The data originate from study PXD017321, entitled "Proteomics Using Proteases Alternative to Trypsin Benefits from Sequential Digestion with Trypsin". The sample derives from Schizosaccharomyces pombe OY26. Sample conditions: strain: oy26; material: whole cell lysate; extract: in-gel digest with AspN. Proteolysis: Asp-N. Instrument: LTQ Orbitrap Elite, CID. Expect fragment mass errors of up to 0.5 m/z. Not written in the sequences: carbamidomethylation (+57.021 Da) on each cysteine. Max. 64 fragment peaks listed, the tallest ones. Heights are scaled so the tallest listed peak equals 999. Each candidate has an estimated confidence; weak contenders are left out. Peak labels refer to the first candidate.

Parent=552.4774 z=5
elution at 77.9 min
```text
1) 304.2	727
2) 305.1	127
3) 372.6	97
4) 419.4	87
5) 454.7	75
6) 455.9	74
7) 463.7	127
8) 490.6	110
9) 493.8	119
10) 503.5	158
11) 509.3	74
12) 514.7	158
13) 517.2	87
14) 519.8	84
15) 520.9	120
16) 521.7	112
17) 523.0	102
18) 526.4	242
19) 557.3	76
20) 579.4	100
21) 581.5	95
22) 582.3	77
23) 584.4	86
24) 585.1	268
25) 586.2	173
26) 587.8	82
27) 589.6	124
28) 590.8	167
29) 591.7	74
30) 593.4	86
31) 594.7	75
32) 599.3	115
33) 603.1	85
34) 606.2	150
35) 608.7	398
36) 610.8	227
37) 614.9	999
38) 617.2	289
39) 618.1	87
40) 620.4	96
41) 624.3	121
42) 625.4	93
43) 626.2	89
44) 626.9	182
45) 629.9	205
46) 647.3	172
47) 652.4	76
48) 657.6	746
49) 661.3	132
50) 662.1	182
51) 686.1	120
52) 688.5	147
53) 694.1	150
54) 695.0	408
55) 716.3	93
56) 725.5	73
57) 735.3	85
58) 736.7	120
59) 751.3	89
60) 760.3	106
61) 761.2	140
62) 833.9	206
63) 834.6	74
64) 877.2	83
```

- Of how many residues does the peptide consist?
  It contains 23 residues.

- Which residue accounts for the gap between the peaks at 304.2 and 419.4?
  Difference 115.2, in line with aspartate (D) (residue mass 115.0).

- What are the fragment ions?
  304.2	y2
419.4	y3
647.3	y5
761.2	y6
509.3	y8^2
695.0	y11^2
751.3	y12^2
608.7	y15^3
657.6	y16^3
661.3	b6
686.1	b12^2 or y11-18^2

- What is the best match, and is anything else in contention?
  DKKAFAQFASYIHAYKQNIDDER
Reliability: 99%
Alternative assignments: none close